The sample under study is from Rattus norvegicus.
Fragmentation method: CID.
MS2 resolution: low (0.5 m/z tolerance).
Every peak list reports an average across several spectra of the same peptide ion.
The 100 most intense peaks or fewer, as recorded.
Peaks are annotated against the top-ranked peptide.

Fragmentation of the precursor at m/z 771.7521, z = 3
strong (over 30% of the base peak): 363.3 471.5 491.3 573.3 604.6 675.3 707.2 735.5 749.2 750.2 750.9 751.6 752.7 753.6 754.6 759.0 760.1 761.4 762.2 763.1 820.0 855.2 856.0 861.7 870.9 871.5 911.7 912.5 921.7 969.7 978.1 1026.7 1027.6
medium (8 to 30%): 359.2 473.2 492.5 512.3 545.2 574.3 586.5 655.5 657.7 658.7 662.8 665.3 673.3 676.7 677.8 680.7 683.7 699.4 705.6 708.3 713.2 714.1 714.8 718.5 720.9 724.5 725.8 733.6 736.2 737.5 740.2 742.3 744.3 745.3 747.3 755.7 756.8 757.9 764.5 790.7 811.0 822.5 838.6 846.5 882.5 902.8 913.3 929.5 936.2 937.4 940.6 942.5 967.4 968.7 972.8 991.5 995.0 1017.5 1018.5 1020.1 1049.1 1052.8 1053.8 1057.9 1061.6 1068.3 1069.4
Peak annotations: b(4) 359.2, y(3) 363.3, y(4) 491.3, b(6) 573.3, b(6) isotope 574.3, y(5) 604.6, y(6) 675.3, b(15)++ 714.1, b(17)++ 820.0, y(16)++ 822.5, y(17)++ 870.9, b(9) 882.5, y(18)++ 921.7, y(19)++ 978.1, b(21)++ 1026.7
Putative peptide: GMAVLTPVIC[Carbamidomethyl]GVGGNLVAIQTSR (prob. 0.90)
Mods: carbamidomethylation on C10; Formula: C99H173N29O30S2; Monoisotopic mass: 2312.2345 Da; Matched intensity: 24%; Source protein: Solute carrier family 41 member 3 (Slc41a3, Q3SWT5); Protein's organism: Rattus norvegicus